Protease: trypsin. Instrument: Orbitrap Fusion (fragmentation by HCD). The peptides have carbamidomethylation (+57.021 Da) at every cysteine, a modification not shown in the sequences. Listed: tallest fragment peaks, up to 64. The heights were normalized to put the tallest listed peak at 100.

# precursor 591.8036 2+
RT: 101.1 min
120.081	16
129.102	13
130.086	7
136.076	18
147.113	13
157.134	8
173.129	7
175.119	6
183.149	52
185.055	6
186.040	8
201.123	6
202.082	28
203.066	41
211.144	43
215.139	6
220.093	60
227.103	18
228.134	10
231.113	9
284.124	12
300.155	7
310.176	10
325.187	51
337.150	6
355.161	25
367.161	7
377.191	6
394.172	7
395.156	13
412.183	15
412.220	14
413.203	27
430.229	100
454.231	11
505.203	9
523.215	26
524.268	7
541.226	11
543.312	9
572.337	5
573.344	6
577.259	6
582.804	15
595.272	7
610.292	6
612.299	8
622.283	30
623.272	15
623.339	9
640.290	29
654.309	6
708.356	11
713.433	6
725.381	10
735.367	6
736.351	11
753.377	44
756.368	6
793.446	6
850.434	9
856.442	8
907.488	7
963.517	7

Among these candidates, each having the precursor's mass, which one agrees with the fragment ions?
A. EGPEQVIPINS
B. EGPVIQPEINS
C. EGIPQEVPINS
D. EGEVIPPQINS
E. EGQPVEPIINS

The answer is A. b and y ions with a match: 9 for A, 4 for B, 7 for C, 3 for D and 6 for E.

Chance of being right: 99%
Matched peaks: 430.229 = y4, 220.093 = y2, 183.149 = int. IP-CO, 325.187 = int. PIN, 753.377 = b7, 211.144 = int. IP, 203.066 = y2-NH3, 622.283 = b6-H2O, 640.290 = b6, 202.082 = y2-H2O, 413.203 = y4-NH3, 523.215 = b5-H2O, 355.161 = int. PEQ, 227.103 = int. PE, 623.272 = b6-NH3, 412.183 = int. GPEQ, 412.220 = y4-H2O, 395.156 = b4-H2O, 284.124 = b3, 454.231 = int. PEQV, 541.226 = b5, 736.351 = b7-NH3, 228.134 = int. QV, 725.381 = a7, 850.434 = b8, 543.312 = y5, 612.299 = a6, 963.517 = b9, 735.367 = b7-H2O, 337.150 = int. PEQ-H2O